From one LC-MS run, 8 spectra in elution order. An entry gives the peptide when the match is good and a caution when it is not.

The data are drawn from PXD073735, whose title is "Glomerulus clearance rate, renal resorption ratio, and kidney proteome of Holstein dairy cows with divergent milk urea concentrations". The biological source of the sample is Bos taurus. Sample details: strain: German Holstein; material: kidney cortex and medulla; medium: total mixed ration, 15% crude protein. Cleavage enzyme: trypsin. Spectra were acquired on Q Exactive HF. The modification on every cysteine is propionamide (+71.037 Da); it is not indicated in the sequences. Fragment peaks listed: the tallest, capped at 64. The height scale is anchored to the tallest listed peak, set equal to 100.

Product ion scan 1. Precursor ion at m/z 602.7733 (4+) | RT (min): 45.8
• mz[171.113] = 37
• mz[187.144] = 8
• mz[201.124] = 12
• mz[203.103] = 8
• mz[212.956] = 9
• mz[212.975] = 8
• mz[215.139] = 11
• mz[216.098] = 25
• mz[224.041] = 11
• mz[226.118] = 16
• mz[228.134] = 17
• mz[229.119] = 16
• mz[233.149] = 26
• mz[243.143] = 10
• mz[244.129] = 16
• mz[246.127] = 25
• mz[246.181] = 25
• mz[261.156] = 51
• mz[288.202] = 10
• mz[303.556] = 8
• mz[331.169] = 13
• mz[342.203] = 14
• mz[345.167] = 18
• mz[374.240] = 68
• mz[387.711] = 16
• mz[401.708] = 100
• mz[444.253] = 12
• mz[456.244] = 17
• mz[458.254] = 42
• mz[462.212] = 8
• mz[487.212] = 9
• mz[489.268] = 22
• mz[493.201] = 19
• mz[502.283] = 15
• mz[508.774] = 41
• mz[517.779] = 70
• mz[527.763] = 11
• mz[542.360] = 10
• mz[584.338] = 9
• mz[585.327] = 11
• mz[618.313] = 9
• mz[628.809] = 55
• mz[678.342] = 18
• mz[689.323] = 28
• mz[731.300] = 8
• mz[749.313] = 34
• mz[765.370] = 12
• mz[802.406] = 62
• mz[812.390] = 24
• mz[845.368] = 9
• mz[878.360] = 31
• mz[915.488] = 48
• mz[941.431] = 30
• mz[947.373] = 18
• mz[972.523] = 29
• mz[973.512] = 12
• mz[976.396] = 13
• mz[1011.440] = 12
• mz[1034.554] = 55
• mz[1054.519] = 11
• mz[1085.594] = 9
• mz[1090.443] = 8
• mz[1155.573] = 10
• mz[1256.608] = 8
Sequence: KNEDDFECVTTLEGHENEVK as its M+1 isotope
Probability: 0.99
Theoretical neutral mass: 2406.0645 Da | Source protein: Probable cytosolic iron-sulfur protein assembly protein CIAO1 (CIAO1, Q32PJ6) | Measured neutral mass: 2407.064 Da (M+1 peak)
Peak identities: 246.18 -> y2, 489.27 -> y4, 618.31 -> y5, 812.39 -> y7, 941.43 -> y8, 1054.52 -> y9, 527.76 -> y9^2+, 1155.57 -> y10, 1256.61 -> y11, 628.81 -> y11^2+, 678.34 -> y12^2+, 765.37 -> y13^2+, 243.14 -> b2, 487.21 -> b4, 749.31 -> b6, 878.36 -> b7, 462.21 -> y8-H2O^2+, 226.12 -> b2-NH3, 731.30 -> b6-H2O

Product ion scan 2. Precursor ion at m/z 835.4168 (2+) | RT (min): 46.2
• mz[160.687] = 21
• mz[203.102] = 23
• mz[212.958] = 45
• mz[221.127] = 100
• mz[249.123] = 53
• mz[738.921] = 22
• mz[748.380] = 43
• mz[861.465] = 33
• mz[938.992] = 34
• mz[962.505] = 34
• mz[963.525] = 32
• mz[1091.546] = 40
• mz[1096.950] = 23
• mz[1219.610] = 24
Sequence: TFTTQETITNAE(+14.02)TAK
Probability: 0.35
Measured neutral mass: 1668.819 Da
Peak identities: 748.38 -> y7, 861.47 -> y8, 962.51 -> y9, 1091.55 -> y10, 1219.61 -> y11, 249.12 -> b2, 221.13 -> a2, 203.10 -> internal TT

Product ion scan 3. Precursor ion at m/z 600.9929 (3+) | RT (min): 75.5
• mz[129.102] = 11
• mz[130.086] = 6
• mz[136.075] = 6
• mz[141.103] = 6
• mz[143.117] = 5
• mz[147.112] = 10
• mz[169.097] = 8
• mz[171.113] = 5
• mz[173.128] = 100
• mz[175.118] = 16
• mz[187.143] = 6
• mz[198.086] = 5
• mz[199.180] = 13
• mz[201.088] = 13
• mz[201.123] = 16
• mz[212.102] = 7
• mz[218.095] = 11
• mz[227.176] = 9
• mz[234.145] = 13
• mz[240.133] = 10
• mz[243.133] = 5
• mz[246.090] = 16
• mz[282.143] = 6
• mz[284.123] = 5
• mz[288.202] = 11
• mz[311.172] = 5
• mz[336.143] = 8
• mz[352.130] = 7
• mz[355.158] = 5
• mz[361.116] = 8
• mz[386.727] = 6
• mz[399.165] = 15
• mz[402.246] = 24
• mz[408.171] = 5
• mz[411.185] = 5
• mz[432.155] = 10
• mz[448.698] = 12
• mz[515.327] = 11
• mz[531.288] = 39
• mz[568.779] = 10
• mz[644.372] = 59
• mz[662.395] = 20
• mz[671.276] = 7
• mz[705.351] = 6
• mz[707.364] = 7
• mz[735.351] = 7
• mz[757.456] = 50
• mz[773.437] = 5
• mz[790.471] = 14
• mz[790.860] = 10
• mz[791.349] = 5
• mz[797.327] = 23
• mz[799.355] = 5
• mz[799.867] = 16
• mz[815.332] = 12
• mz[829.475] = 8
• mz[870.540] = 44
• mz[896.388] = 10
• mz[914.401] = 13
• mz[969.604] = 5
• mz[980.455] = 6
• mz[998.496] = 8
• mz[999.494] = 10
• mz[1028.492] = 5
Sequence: ACASPATGTVILLENLR as its M+1 isotope
Probability: 0.99
Theoretical neutral mass: 1798.9611 Da | Source protein: Phosphoglycerate kinase (PGK2, A0AAA9SR81) | Measured neutral mass: 1799.957 Da (M+1 peak)
Peak identities: 175.12 -> y1, 288.20 -> y2, 402.25 -> y3, 531.29 -> y4, 644.37 -> y5, 757.46 -> y6, 870.54 -> y7, 969.60 -> y8, 246.09 -> b2, 218.10 -> a2

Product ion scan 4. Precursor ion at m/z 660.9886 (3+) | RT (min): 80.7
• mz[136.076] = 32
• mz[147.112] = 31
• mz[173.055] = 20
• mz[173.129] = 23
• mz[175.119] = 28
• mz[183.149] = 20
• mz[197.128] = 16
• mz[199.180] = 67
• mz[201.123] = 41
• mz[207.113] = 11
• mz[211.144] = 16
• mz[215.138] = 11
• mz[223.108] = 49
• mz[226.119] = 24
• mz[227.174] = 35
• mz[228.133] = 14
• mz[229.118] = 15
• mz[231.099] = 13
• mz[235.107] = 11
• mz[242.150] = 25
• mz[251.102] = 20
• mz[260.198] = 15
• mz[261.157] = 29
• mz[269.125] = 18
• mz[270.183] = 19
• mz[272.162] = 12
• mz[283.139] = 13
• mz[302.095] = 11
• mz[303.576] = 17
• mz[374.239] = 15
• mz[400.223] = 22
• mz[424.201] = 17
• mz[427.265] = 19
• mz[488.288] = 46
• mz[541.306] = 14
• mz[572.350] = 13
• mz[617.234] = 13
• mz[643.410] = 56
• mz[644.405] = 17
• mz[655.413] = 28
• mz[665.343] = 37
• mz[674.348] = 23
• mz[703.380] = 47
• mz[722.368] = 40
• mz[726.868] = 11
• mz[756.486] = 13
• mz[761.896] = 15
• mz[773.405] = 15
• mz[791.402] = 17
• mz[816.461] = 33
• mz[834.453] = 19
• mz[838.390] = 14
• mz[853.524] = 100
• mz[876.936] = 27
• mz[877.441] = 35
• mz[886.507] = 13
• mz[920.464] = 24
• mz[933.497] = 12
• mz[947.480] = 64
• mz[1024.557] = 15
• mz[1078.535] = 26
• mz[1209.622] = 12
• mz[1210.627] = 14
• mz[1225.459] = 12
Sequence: GDEVQCEIEELGVIINK, carrying a sodium ion in place of a proton (+21.982 Da) at an undetermined site
Probability: 0.40
Measured neutral mass: 1979.944 Da
Peak identities: 147.11 -> y1, 261.16 -> y2, 374.24 -> y3, 643.41 -> y6, 756.49 -> y7, 726.87 -> y12^2+, 173.06 -> b2, 302.10 -> b3, 1225.46 -> b10

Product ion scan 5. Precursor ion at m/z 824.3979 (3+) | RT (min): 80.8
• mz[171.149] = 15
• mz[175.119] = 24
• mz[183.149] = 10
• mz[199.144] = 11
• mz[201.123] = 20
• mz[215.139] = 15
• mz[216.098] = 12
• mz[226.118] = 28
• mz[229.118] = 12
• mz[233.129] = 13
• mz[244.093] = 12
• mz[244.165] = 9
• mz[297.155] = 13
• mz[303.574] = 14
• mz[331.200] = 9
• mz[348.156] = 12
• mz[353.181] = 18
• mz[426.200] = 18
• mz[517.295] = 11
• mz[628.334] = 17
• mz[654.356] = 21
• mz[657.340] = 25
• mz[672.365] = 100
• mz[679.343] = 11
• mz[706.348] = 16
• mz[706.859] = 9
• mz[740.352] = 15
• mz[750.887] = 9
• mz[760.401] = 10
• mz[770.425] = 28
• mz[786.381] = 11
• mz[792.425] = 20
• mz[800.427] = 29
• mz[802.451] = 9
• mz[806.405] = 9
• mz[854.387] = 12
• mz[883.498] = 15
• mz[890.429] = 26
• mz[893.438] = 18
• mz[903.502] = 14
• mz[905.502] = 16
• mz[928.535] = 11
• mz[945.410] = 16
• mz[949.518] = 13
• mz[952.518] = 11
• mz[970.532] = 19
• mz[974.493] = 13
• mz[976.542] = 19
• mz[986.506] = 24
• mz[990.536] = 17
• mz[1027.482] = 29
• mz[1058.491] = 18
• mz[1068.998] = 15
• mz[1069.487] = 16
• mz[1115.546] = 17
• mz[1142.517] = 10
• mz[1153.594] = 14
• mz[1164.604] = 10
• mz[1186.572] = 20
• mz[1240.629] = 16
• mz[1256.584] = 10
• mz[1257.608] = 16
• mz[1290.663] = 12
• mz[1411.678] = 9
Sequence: LGDQDVWMLPQAEWQPGETLR as its M+2 isotope
Probability: 0.90
Theoretical neutral mass: 2468.1794 Da | Source protein: Large ribosomal subunit protein mL46 (MRPL46, Q3SZ22) | Measured neutral mass: 2470.172 Da (M+2 peak)
Peak identities: 175.12 -> y1, 672.37 -> y6, 800.43 -> y7, 986.51 -> y8, 1115.55 -> y9, 1186.57 -> y10, 1411.68 -> y12, 706.35 -> y12^2+, 945.41 -> b8, 1058.49 -> b9, 654.36 -> y6-H2O, 297.16 -> internal PQA, 426.20 -> internal PQAE

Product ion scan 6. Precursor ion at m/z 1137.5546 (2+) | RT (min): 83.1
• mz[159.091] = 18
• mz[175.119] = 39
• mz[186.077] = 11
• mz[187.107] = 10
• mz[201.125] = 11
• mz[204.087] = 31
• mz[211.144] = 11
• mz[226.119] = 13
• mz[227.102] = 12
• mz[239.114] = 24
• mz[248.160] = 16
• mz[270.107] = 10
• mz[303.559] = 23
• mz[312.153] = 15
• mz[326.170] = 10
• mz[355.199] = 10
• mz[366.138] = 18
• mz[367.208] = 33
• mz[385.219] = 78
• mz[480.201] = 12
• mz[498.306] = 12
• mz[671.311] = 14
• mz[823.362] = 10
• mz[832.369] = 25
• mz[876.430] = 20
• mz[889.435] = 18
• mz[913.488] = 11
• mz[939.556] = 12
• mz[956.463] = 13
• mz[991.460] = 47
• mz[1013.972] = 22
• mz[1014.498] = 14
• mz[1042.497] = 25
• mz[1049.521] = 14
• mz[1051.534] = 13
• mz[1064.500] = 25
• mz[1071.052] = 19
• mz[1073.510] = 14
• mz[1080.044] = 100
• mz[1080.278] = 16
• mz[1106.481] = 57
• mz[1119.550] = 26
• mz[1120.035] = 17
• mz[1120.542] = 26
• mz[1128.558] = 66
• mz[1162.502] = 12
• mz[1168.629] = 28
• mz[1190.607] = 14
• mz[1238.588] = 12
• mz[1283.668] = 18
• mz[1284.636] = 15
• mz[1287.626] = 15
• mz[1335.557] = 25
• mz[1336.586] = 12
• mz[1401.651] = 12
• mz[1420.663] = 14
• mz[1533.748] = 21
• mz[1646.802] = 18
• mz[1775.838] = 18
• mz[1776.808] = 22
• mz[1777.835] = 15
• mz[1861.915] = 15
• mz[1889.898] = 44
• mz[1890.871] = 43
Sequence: DGPLNMILDDGGDLTNLIHTK with a sodium ion in place of a proton (+21.982 Da) (unlocalised)
Probability: 0.90
Source protein: Adenosylhomocysteinase (AHCY, Q3MHL4) | Measured neutral mass: 2273.095 Da
Peak identities: 248.16 -> y2, 385.22 -> y3, 498.31 -> y4, 939.56 -> y8, 1168.63 -> y11, 1283.67 -> y12, 1420.66 -> y13, 1533.75 -> y14, 889.44 -> y16^2+, 1051.53 -> y19^2+, 1080.04 -> y20^2+, 270.11 -> b3, 991.46 -> b9, 1106.48 -> b10, 1335.56 -> b13, 1776.81 -> b17, 1889.90 -> b18, 1013.97 -> b19^2+, 1064.50 -> b20^2+, 367.21 -> y3-H2O, 1071.05 -> y20-H2O^2+, 480.20 -> b5-NH3, 1128.56 -> parent-H2O^2+, 211.14 -> internal PL, 239.11 -> internal HT

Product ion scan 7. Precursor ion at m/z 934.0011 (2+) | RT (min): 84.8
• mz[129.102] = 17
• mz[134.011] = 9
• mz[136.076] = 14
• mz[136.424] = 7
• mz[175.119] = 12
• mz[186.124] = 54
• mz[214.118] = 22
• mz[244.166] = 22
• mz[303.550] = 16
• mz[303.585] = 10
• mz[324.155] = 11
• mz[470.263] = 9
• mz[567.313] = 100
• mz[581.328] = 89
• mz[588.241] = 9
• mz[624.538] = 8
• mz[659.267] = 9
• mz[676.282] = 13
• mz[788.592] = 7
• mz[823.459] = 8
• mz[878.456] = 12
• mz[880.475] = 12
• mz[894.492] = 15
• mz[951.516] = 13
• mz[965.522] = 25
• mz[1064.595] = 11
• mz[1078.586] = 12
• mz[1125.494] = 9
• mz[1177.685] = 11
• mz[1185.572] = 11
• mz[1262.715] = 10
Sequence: NVFDEAILAALE(+14.02)PPEPK
Probability: 0.60
Alternative assignments: NVFDEAILAALEPPE(+14.02)PK (confidence 0.10); NVFDE(+14.02)AILAALEPPEPK (confidence 0.10)
Positional isomers that this scan does not fully resolve.
Measured neutral mass: 1865.988 Da
Peak identities (best match): 244.17 -> y2, 470.26 -> y4, 567.31 -> y5, 823.46 -> y7, 894.49 -> y8, 965.52 -> y9, 1262.72 -> y12, 214.12 -> b2, 676.28 -> b6, 129.10 -> y1-H2O, 588.24 -> b5-NH3, 659.27 -> b6-NH3, 186.12 -> a2, 324.16 -> internal PPE

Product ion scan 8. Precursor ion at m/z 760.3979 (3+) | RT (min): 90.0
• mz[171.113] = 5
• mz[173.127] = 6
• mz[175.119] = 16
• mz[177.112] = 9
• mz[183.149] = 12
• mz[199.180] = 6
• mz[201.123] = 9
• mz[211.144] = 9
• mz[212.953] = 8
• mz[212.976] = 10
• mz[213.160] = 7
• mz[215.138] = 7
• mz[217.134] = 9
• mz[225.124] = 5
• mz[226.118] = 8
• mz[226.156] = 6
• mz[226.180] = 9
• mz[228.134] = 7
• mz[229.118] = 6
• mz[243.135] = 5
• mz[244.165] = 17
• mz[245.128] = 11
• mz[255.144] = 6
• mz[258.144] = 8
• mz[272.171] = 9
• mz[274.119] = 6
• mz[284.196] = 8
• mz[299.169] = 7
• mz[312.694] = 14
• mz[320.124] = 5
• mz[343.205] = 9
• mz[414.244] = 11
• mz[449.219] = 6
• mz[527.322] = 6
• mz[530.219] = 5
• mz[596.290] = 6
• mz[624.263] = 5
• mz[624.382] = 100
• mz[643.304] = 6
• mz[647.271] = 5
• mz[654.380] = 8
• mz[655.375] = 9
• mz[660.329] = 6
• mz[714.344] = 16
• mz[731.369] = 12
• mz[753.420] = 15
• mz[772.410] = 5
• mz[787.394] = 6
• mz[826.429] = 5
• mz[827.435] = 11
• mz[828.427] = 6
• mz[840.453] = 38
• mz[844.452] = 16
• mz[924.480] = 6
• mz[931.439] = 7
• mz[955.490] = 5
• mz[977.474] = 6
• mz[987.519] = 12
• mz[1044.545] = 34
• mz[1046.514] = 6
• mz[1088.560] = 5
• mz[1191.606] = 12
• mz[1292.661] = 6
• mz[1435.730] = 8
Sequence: N(+0.98)GFLNLALPFFGFSEPLAAPR
Probability: 0.90
Theoretical neutral mass: 2278.1786 Da | Error: -3.0 ppm | Source protein: Ubiquitin-like modifier-activating enzyme 1 (UBA1, A3KMV5) | Measured neutral mass: 2278.172 Da
Peak identities: 175.12 -> y1, 272.17 -> y2, 343.21 -> y3, 414.24 -> y4, 527.32 -> y5, 624.38 -> y6, 312.69 -> y6^2+, 753.42 -> y7, 840.45 -> y8, 987.52 -> y9, 1044.55 -> y10, 1191.61 -> y11, 1435.73 -> y13, 320.12 -> b3, 660.33 -> b6, 731.37 -> b7, 844.45 -> b8, 1088.56 -> b10, 1292.66 -> b12, 255.14 -> y2-NH3, 530.22 -> b5-NH3, 643.30 -> b6-NH3, 714.34 -> b7-NH3, 827.44 -> b8-NH3, 924.48 -> b9-NH3, 183.15 -> internal LP-CO, 211.14 -> internal LP, 217.13 -> internal PF-CO, 228.13 -> internal LN, 245.13 -> internal PF, 299.17 -> internal NLA, 449.22 -> internal PFFG